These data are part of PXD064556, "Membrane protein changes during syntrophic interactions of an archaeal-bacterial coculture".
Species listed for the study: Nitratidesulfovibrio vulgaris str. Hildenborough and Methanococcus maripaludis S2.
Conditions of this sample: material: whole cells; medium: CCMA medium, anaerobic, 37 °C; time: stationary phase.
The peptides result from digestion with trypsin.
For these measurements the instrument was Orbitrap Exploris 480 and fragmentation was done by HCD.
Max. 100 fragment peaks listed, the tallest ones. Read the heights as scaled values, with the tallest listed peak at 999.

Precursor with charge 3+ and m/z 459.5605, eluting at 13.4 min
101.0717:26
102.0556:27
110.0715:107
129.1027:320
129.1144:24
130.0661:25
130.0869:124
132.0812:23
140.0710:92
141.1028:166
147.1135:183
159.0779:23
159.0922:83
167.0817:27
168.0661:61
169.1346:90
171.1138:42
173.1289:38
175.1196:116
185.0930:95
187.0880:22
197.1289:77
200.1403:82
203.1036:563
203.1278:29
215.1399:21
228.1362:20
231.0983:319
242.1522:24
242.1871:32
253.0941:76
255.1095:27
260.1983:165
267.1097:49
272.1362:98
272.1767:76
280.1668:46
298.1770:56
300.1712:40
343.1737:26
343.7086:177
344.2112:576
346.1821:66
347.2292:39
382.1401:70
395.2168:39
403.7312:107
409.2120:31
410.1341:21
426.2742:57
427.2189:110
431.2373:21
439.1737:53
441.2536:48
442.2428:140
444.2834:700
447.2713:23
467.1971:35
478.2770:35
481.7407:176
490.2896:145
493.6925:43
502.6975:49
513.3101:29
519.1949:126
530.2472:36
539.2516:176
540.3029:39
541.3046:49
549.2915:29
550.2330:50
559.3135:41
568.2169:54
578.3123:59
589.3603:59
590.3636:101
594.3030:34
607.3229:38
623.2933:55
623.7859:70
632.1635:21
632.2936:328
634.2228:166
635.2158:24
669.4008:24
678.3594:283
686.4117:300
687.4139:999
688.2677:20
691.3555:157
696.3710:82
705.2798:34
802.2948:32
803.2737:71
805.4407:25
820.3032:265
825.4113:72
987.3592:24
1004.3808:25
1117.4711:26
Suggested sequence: IWDHEHDPSLK
Probability: 0.99
Mods: none; Chemical formula: C62H89N17O19; Precursor mass error: +5.5 ppm; Explained intensity: 37%; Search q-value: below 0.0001; Protein match: Damage-control phosphatase ARMT1-like metal-binding domain-containing protein (DVU_1887, Q72AV3); Position in protein: 291-301; Measured neutral mass: 1375.660 Da; Order not fixed by the main ion series: none
Peak labels: 147.1135 -> y1, 260.1983 -> y2, 347.2292 -> y3, 444.2834 -> y4, 559.3135 -> y5, 696.3710 -> y6, 825.4113 -> y7, 481.7407 -> y8++, 539.2516 -> y9++, 632.2936 -> y10++, 300.1712 -> b2, 467.1971 -> b7++, 1117.4711 -> b9, 129.1027 -> y1-H2O, 130.0869 -> y1-NH3, 242.1871 -> y2-H2O, 426.2742 -> y4-H2O, 541.3046 -> y5-H2O, 678.3594 -> y6-H2O, 530.2472 -> y9-H2O++, 623.2933 -> y10-H2O++, 623.7859 -> y10-NH3++, 550.2330 -> b9-H2O++, 272.1767 -> a2, 280.1668 -> internal PSL-H2O, 298.1770 -> internal PSL, 382.1401 -> internal DHE, 439.1737 -> internal WDH, 519.1949 -> internal DHEH, 568.2169 -> internal WDHE, 102.0556 -> imm(E), 110.0715 -> imm(H), 159.0922 -> imm(W)
Likely interfering peptide: TEPVTELK/2 at m/z 458.76, with 231.0983 -> b2, 427.2189 -> b4, 490.2896 -> y4, 589.3603 -> y5, 686.4117 -> y6